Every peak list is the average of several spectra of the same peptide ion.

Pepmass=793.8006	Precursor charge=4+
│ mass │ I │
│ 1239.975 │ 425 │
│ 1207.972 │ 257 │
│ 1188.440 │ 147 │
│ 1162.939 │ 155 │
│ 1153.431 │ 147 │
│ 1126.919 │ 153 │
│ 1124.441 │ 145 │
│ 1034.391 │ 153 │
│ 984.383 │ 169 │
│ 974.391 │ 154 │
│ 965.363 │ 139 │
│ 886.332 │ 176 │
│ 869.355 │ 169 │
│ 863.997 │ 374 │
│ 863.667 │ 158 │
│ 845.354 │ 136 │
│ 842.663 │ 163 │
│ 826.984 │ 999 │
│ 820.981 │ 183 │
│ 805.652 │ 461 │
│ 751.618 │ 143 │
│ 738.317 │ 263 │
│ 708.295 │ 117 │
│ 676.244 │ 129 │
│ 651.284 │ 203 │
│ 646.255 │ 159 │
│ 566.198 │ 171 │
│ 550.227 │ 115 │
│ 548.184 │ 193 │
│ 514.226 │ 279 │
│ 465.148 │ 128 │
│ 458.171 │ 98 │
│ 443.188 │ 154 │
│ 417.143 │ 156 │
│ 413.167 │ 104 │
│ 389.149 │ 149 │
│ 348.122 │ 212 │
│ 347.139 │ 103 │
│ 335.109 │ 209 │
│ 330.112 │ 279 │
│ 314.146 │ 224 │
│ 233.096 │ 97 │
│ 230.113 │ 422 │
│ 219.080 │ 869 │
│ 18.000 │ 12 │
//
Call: SMDMTQPEGEHSAHEGMEGM[Oxidation]DMSHAESAH
Probability correct: 0.80
Other possibilities: SMDMTQPEGEHSAHEGM[Oxidation]EGMDMSHAESAH (confidence 0.20)
Protein's organism: Escherichia coli
Fragment matches, taking the likeliest candidate:
| m/z | ion |
|---|---|
| 826.984 | y23+++ |
| 219.080 | b2 |
| 1239.975 | y23++ |
| 230.113 | internal TQ |
| 514.226 | y5 |
| 330.112 | internal DMT-H2O |
| 738.317 | y7 |
| 1207.972 | y23-CH4SO++ |
| 314.146 | y3 |
| 348.122 | internal DMT |
| 651.284 | y6 |
| 548.184 | b5-H2O |
| 886.332 | y16++ |
| 566.198 | b5 |
| 869.355 | y8 |
| 984.383 | y9 |
| 443.188 | y4 |
| 1126.919 | y21++ |
| 1188.440 | y11 |
| 1124.441 | y11-CH4SO |
| 751.618 | y21+++ |
| 965.363 | y18++ |
| 676.244 | b6-H2O |
| 465.148 | b4 |
| 550.227 | internal PEGEH |
| 413.167 | internal PEGE |
| 233.096 | internal MT |

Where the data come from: The sample is from Escherichia coli. Method used for fragmentation: HCD.